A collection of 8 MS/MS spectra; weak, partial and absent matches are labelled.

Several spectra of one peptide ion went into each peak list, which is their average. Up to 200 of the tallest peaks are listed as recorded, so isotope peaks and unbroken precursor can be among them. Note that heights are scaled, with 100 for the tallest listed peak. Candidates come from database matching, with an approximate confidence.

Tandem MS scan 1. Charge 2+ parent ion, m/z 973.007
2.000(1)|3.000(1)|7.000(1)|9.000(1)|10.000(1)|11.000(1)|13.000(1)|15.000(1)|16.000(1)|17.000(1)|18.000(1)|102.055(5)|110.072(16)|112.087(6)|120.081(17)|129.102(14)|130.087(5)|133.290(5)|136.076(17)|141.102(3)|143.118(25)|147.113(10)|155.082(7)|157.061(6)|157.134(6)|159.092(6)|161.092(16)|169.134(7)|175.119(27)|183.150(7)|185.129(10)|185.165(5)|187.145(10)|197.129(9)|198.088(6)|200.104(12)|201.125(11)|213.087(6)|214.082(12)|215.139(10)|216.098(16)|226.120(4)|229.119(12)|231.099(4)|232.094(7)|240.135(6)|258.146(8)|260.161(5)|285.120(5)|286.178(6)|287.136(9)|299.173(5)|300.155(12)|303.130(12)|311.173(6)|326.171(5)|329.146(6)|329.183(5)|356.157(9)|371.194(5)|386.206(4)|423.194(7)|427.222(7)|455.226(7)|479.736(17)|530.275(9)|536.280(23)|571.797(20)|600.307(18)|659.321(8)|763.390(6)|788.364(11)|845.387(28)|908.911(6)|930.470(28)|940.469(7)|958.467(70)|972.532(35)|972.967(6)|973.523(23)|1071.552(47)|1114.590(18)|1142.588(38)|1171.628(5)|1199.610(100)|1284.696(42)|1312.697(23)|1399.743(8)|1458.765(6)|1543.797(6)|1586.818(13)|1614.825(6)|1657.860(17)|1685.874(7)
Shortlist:
#1 RLMEEEGILAGISSGAAVAA (0.99)
Molecular formula: C82H141N23O29S
Peak identities:
b11+ 1199.610
b8+ 958.467
b9+ 1071.552
a12+ 1284.696
b10+ 1142.588
b7+ 845.387
a8+ 930.470
b12+ 1312.697
b10++ 571.797
b11++ 600.307
a10+ 1114.590
a17+ 1657.860
y2+ 161.092
int(SGA) 216.098
a16+ 1586.818
int(GAA) 200.104
int(SSG-H2O) 214.082
int(EGI) 300.155
int(SSGA) 303.130
b6+ 788.364
int(IS) 201.125
int(LA) 185.129
int(SGAA) 287.136
b4+ 530.275
b13+ 1399.743
int(GIS) 258.146
b5+ 659.321
int(SSG) 232.094
b17+ 1685.874
b8-H2O+ 940.469
int(GIS-H2O) 240.135
b16+ 1614.825
b15+ 1543.797
b15-H2O++ 763.390
int(LA-CO) 157.134
imm R-NH3 112.087
int(SGA-H2O) 198.088
y3+ 260.161
int(GAAV) 299.173
imm E 102.055
a11+ 1171.628
int(AGIS) 329.183

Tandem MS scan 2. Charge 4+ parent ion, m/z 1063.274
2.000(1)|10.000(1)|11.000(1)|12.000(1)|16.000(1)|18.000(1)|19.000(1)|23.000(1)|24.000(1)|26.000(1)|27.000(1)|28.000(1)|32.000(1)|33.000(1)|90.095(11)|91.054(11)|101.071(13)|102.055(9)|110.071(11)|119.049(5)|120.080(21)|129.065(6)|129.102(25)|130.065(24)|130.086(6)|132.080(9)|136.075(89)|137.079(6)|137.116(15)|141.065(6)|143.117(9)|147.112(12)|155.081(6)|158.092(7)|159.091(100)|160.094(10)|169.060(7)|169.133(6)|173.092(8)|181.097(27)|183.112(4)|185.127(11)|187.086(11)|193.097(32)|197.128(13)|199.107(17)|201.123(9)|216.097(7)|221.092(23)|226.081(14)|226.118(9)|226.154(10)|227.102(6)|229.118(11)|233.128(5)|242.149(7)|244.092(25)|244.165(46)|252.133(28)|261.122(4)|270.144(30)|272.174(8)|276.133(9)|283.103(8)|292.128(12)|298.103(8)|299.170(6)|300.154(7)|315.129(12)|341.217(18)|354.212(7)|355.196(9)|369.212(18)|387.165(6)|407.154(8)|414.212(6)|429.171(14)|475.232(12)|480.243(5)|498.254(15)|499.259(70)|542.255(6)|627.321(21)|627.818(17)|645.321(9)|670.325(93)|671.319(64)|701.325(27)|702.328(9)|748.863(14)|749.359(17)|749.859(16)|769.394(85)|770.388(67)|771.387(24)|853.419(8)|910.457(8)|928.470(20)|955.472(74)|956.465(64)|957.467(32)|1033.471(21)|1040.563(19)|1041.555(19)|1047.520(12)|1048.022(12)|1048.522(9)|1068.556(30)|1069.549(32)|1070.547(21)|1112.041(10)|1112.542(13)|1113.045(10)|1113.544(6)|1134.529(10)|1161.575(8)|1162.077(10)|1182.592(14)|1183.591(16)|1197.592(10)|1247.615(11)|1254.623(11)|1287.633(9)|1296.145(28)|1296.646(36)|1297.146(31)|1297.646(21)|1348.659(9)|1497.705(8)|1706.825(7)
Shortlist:
#1 RLGGNGDVWLNANEYPTAVEFQLTQQTLNRYPECQPK (0.99)
Molecular formula: C187H285N53O59S
Peak identities:
imm W 159.091
b7+ 670.325
imm Y 136.075
b8+ 769.394
b9+ 955.472
b8+ isotope 770.388
b9+ isotope 956.465
b7+ isotope 671.319
y2+ 244.165
y22++ isotope 1296.646
b9+ 2nd isotope 957.467
b10+ isotope 1069.549
y22++ 2nd isotope 1297.146
b10+ 1068.556
int(PTA) 270.144
int(PTA-H2O) 252.133
y22++ 1296.145
int(PT-H2O) 181.097
y6+ 701.325
y1-H2O+ 129.102
int(NE) 244.092
b8+ 2nd isotope 771.387
y22++ 3rd isotope 1297.646
b12++ 627.321
imm F 120.080
b10+ 2nd isotope 1070.547
a10+ isotope 1041.555
a10+ 1040.563
int(PTAV) 369.212
b14++ isotope 749.359
b12++ isotope 627.818
int(PT) 199.107
b14++ 2nd isotope 749.859
b11+ isotope 1183.591
int(PTAVE) 498.254
int(NANE) 429.171
b11+ 1182.592
b14++ 748.863
int(NE-H2O) 226.081
imm Q 101.071
y18++ isotope 1112.542
y17++ isotope 1048.022
y17++ 1047.520
y4+ 475.232
y1+ 147.112
int(ANE) 315.129
int(VE) 229.118
y10+ 1247.615
y19++ isotope 1162.077
imm W isotope 160.094
y18++ 1112.041
y2-H2O+ 226.154
y9+ 1134.529
y18++ 2nd isotope 1113.045
y3-NH3+ 355.196
int(FQ) 276.133
y6+ isotope 702.328
int(VE-CO) 201.123
int(QP) 226.118
y11+ 1348.659
int(PTAVEF) 645.321
y17++ 2nd isotope 1048.522
y22-NH3++ 1287.633
imm E 102.055
int(NEY) 407.154
y19++ 1161.575
y14++ 853.419
int(TA) 173.092
int(NE-CO) 216.097
int(AVE) 300.154
int(QL) 242.149
y3-H2O+ 354.212
y18++ 3rd isotope 1113.544
int(WLN) 414.212
int(LNA) 299.170
int(PE) 227.102
imm Y isotope 137.079
int(TA-H2O) 155.081
y1-NH3+ 130.086
int(YP-CO) 233.128
int(YP) 261.122

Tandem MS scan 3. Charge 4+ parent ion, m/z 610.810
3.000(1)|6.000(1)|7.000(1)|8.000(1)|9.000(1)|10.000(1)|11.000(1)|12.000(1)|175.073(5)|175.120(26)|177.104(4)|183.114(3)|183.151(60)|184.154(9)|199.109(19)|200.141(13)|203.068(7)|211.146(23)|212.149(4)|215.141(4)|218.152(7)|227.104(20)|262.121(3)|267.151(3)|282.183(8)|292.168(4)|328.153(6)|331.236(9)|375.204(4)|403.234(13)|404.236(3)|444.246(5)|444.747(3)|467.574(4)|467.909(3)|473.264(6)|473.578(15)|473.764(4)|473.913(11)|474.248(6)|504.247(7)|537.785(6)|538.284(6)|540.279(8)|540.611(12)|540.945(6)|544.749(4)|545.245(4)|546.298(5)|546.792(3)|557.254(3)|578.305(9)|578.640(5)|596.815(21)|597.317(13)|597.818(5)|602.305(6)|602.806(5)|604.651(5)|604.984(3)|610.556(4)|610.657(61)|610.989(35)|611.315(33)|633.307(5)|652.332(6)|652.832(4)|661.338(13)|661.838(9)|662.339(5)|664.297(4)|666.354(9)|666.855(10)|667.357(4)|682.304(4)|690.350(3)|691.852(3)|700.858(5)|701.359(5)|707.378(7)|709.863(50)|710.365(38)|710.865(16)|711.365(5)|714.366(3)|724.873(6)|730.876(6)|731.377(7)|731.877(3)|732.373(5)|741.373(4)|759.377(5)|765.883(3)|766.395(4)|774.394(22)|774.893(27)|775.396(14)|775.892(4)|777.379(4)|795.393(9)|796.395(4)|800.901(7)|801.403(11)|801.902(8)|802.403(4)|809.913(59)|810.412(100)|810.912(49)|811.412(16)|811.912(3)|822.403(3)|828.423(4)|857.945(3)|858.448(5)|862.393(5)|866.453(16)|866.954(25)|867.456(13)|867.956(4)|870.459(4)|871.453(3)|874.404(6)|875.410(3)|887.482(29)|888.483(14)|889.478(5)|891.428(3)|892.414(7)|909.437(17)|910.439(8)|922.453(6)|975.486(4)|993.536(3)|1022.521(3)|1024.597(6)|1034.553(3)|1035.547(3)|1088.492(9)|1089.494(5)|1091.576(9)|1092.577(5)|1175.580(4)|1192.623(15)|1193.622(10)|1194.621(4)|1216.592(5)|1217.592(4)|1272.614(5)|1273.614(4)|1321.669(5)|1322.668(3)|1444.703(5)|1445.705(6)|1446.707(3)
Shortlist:
#1 SDYKSTLNLPETGFPMRGDLAK (0.99)
Molecular formula: C107H170N28O35S
Peak identities:
y13++ 709.863
y13++ isotope 710.365
y8+ 887.482
y11++ 596.815
b8+ 909.437
y13++ 2nd isotope 710.865
y11+ 1192.623
y13+++ 473.578
y8+ isotope 888.483
y11++ isotope 597.317
y12++ 661.338
y2-H2O+ 200.141
y13+++ isotope 473.913
y11+ isotope 1193.622
y12++ isotope 661.838
b7+ 795.393
y10+ 1091.576
y3+ 331.236
b8+ isotope 910.439
b8-NH3+ 892.414
b2+ 203.068
y2+ 218.152
y13+++ 2nd isotope 474.248
int(PET) 328.153
y12-H2O++ 652.332
y13++ 3rd isotope 711.365
y8++ 444.246
y12++ 2nd isotope 662.339
y10+ isotope 1092.577
y13-H2O++ 700.858
y8+ 2nd isotope 889.478
y12+ 1321.669
y11++ 2nd isotope 597.818
a2+ 175.073
y13-H2O++ isotope 701.359
b6+ 682.304
y11+ 2nd isotope 1194.621
b7+ isotope 796.395
y8-NH3+ 870.459
b6-H2O+ 664.297
b14++ 777.379
y12-H2O++ isotope 652.832
b16++ 891.428
y9+ 1034.553
y12+ isotope 1322.668
y9+ isotope 1035.547
y8-NH3+ isotope 871.453
b9+ 1022.521
int(PMRGD) 557.254
y8++ isotope 444.747

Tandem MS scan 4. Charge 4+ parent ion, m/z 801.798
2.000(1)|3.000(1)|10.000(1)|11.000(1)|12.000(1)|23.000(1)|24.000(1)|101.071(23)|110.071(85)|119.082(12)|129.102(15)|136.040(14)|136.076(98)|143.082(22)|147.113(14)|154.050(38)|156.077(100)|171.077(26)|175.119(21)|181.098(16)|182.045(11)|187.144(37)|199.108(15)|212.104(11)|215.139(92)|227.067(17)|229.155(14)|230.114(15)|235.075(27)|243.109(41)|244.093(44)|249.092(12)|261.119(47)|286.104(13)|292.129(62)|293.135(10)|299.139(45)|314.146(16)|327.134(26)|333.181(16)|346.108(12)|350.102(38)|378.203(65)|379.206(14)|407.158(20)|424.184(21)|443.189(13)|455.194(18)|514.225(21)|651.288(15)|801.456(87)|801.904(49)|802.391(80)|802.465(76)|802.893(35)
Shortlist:
#1 SM(ox)DMTQPEGEHSAHEGMEGM(ox)DM(ox)SHAESAH (0.25)
#2 SM(ox)DMTQPEGEHSAHEGM(ox)EGMDM(ox)SHAESAH (0.20)
#3 SM(ox)DMTQPEGEHSAHEGM(ox)EGM(ox)DMSHAESAH (0.15)
#4 SM(ox)DM(ox)TQPEGEHSAHEGMEGMDM(ox)SHAESAH (0.10)
#5 another sequence or form (0.30)
Peak identities (best match):
y1+ 156.077
imm H 110.071
b3+ 350.102
b2+ 235.075
b2-CH4SO+ 171.077
imm Q 101.071
y5+ 514.225
y3+ 314.146
y6+ 651.288
y4+ 443.189
b3-CH4SO+ 286.104

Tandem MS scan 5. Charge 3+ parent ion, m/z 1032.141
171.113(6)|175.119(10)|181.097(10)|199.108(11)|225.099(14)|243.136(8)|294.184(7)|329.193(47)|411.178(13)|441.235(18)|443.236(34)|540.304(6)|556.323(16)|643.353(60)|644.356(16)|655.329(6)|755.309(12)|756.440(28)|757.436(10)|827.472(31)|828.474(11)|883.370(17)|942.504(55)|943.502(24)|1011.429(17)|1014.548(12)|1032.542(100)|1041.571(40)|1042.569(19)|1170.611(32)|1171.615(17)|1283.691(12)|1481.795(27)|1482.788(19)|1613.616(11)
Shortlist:
#1 SHWSEQQQNNDN(deam)GSPTLEVDALSLNPGR (0.75)
#2 SHWSEQQQNN(deam)DNGSPTLEVDALSLNPGR (0.10)
#3 SHWSEQQQN(deam)NDNGSPTLEVDALSLNPGR (0.10)
Peak identities (best match):
y6+ 643.353
y9+ 942.504
y3+ 329.193
y10+ 1041.571
y4+ 443.236
y11+ 1170.611
y8+ 827.472
y7+ 756.440
y14+ 1481.795
y9+ isotope 943.502
y14+ isotope 1482.788
y10+ isotope 1042.569
int(PTLE) 441.235
y11+ isotope 1171.615
b7+ 883.370
b8+ 1011.429
y5+ 556.323
y6+ isotope 644.356
b2+ 225.099
b3+ 411.178
b6+ 755.309
y12+ 1283.691
y8+ isotope 828.474
b14+ 1613.616
int(PT) 199.108
int(PT-H2O) 181.097
y1+ 175.119
y7+ isotope 757.436
int(LE) 243.136
int(PT-CO) 171.113
int(PTLEV) 540.304
int(PTLEVD) 655.329

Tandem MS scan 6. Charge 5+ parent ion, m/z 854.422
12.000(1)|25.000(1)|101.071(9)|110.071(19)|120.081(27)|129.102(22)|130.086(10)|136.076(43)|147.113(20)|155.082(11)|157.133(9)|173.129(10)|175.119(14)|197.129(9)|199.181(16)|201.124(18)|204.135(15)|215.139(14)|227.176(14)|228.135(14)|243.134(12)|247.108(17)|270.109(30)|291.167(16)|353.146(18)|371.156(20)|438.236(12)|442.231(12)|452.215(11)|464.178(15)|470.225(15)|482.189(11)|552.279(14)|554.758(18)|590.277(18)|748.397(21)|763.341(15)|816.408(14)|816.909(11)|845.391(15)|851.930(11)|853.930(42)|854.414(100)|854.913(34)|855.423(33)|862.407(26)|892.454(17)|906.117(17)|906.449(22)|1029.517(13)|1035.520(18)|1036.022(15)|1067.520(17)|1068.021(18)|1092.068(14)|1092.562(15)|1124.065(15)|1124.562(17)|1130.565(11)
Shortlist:
#1 SGSQANFAVYTALLEPGDTVLGM(ox)NLAHGGHLTHGSPVNFSGK (0.90)
Molecular formula: C187H287N53O60S
Peak identities:
p^5 854.414
imm Y 136.076
int(PGD) 270.109
imm F 120.081
b9+ 862.407
y1-H2O+ 129.102
y27+++ isotope 906.449
y7+ 748.397
y1+ 147.113
int(PGDT) 371.156
imm H 110.071
int(TV) 201.124
y21++ isotope 1068.021
y21-CH4SO++ 1035.520
y9+ 892.454
y21++ 1067.520
y22++ isotope 1124.562
y27+++ 906.117
int(LL-CO) 199.181
y3+ 291.167
y22-CH4SO++ isotope 1092.562
int(PGDTV) 470.225
y21-CH4SO++ isotope 1036.022
b8+ 763.341
y22++ 1124.065
y2+ 204.135
y16++ 816.408
int(NL) 228.135
y22-CH4SO++ 1092.068
int(LL) 227.176
int(LT) 215.139
y5+ 552.279
y10+ 1029.517
y4+ 438.236
int(LE) 243.134
y11+ 1130.565
y16++ isotope 816.909
int(PG) 155.082
y17++ 851.930
y1-NH3+ 130.086
int(TV-CO) 173.129
imm Q 101.071
int(PV) 197.129

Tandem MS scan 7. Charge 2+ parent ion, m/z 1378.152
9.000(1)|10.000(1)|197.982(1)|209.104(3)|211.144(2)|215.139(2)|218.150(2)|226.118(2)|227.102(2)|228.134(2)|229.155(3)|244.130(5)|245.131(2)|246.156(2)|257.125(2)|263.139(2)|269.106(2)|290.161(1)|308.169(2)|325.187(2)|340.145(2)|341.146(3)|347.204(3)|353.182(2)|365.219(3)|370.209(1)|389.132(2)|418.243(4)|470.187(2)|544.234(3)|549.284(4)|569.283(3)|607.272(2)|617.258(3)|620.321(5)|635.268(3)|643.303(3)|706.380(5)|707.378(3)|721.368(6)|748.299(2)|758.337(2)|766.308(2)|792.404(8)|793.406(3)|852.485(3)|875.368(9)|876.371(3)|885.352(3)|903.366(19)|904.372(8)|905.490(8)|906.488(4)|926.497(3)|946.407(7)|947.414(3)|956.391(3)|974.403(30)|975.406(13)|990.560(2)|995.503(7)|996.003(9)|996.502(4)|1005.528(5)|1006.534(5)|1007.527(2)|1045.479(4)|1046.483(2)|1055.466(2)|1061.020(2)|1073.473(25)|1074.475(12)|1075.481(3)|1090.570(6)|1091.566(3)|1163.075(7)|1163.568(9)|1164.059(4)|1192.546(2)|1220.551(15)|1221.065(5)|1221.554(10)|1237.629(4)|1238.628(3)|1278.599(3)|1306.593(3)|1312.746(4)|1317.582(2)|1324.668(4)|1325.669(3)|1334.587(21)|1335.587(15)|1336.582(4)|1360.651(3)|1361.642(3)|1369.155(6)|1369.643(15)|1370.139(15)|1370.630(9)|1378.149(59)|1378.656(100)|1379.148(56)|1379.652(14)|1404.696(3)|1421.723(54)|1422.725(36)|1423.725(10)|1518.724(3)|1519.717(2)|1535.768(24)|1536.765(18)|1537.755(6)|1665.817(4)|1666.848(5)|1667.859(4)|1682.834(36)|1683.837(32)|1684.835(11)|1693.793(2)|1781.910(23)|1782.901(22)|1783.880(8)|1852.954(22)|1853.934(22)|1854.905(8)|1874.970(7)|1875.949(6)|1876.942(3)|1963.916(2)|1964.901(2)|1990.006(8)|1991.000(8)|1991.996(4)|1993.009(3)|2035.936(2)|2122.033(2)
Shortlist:
#1 SLDDGFMHAVFNPSFNALATAMATAR (0.99)
Molecular formula: C121H183N33O37S2
Peak identities:
p++ isotope 1378.656
p++ 1378.149
p++ 2nd isotope 1379.148
y14+ 1421.723
y16+ 1682.834
y14+ isotope 1422.725
y16+ isotope 1683.837
b9+ 974.403
b10+ 1073.473
y15+ 1535.768
y17+ 1781.910
y18+ 1852.954
y17+ isotope 1782.901
y18+ isotope 1853.934
b12+ 1334.587
b8+ 903.366
y15+ isotope 1536.765
p-NH3++ isotope 1370.139
b11+ 1220.551
p-NH3++ 1369.643
b12+ isotope 1335.587
p++ 3rd isotope 1379.652
b9+ isotope 975.406
b10+ isotope 1074.475
y16+ 2nd isotope 1684.835
y14+ 2nd isotope 1423.725
b11+ isotope 1221.554
p-NH3++ 2nd isotope 1370.630
y22++ isotope 1163.568
a8+ 875.368
y19++ isotope 996.003
y19+ isotope 1991.000
b8+ isotope 904.372
y9+ 905.490
y19+ 1990.006
y8+ 792.404
y17+ 2nd isotope 1783.880
y19++ 995.503
a9+ 946.407
y22++ 1163.075
y15+ 2nd isotope 1537.755
p-H2O++ 1369.155
y7+ 721.368
y11+ 1090.570
y16-NH3+ isotope 1666.848
int(ATA) 244.130
y6+ 620.321
y13+ 1324.668
y12+ 1237.629
y22++ 2nd isotope 1164.059
b12+ 2nd isotope 1336.582
y5+ 549.284
a10+ 1045.479
y9+ isotope 906.488
y16-NH3+ 1665.817
y16-NH3+ 2nd isotope 1667.859
y19++ 2nd isotope 996.502
y4+ 418.243
y19+ 2nd isotope 1991.996
a8+ isotope 876.371
b10+ 2nd isotope 1075.481
b8-H2O+ 885.352
y13+ isotope 1325.669
a9+ isotope 947.414
b6+ 635.268
int(HA) 209.104
b9-H2O+ 956.391
b6-H2O+ 617.258
y19+ 3rd isotope 1993.009
y11+ isotope 1091.566
a12+ 1306.593
y14-NH3+ 1404.696
y3+ 347.204
y12+ isotope 1238.628
y8+ isotope 793.406
b18+ 1963.916
b18+ isotope 1964.901
a11+ 1192.546
int(MHA) 340.145
y20++ 1061.020
a10+ isotope 1046.483
b7+ 766.308
b5-H2O+ 470.187
int(ATA-H2O) 226.118
b10-H2O+ 1055.466
int(HAV) 308.169
y2+ 246.156
b7-H2O+ 748.299
int(ATA) isotope 245.131
a6+ 607.272
int(MH) 269.106
int(NALA) 370.209

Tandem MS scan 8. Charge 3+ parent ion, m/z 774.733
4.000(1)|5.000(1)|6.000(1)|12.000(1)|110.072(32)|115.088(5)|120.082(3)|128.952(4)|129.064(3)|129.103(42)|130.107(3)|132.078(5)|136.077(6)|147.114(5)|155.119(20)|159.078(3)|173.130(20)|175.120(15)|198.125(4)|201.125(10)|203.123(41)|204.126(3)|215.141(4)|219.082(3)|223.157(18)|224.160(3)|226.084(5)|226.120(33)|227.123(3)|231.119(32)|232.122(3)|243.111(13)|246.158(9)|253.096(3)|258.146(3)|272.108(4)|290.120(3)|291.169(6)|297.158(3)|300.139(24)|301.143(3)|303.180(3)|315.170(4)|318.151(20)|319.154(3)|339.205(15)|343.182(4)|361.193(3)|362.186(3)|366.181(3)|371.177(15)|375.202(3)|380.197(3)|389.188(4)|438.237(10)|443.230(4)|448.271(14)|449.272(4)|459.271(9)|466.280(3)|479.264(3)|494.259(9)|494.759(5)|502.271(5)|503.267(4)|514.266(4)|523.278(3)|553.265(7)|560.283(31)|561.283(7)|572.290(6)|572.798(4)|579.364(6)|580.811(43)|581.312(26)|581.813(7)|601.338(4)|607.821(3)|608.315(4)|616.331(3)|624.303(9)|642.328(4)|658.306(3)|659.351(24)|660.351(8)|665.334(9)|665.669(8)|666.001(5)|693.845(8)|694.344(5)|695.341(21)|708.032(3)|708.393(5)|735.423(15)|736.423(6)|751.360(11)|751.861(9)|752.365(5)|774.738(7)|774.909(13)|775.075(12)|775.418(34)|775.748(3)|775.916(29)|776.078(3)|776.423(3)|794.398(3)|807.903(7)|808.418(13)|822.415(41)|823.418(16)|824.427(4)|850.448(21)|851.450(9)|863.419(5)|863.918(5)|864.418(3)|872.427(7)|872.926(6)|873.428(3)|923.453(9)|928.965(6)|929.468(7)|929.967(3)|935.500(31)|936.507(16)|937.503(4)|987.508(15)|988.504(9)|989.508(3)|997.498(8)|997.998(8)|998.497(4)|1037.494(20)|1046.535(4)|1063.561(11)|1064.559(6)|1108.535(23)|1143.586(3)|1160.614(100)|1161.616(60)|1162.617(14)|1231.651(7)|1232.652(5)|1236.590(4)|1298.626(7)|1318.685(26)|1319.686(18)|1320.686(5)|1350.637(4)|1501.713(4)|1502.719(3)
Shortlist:
#1 SLKHIEIN(deam)GDNLHDYLGVQR (0.99)
Molecular formula: C101H160N30O33
Peak identities:
p++ 1161.616
imm H 110.072
b12-NH3+ 1318.685
b12-H2O++ 659.351
y7+ 850.448
a2+ 173.130
b12-NH3+ isotope 1319.686
y1+ 175.120
y8+ 987.508
y6+ 735.423
b4-H2O+ 448.271
y14++ isotope 808.418
p+++ isotope 775.075
y13++ 751.360
b2+ 201.125
y8++ 494.259
y4+ 459.271
y7+ isotope 851.450
y8+ isotope 988.504
y13++ isotope 751.861
y11++ 665.334
y17++ 997.498
y17++ isotope 997.998
y12++ 693.845
p+++ 774.738
y16++ isotope 929.468
y15++ 872.427
y14++ 807.903
b5+ 579.364
y6+ isotope 736.423
y15++ isotope 872.926
imm Y 136.077
y16++ 928.965
y15-H2O++ 863.419
y12++ isotope 694.344
y8++ isotope 494.759
y15-H2O++ isotope 863.918
b12-NH3+ 2nd isotope 1320.686
y13++ 2nd isotope 752.365
y17++ 2nd isotope 998.497
y10++ isotope 608.315
y13+ 1501.713
b4-H2O+ isotope 449.272
y16++ 2nd isotope 929.967
y18+++ 708.032
b14++ 794.398
y15-H2O++ 2nd isotope 864.418
b4+ 466.280
y8+ 2nd isotope 989.508
y15++ 2nd isotope 873.428
int(HIE-H2O) 362.186
int(HIE) 380.197
int(LHD) 366.181
y13+ isotope 1502.719
y10++ 607.821
y2+ 303.180

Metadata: The sample was taken from Escherichia coli. Frag. method: HCD.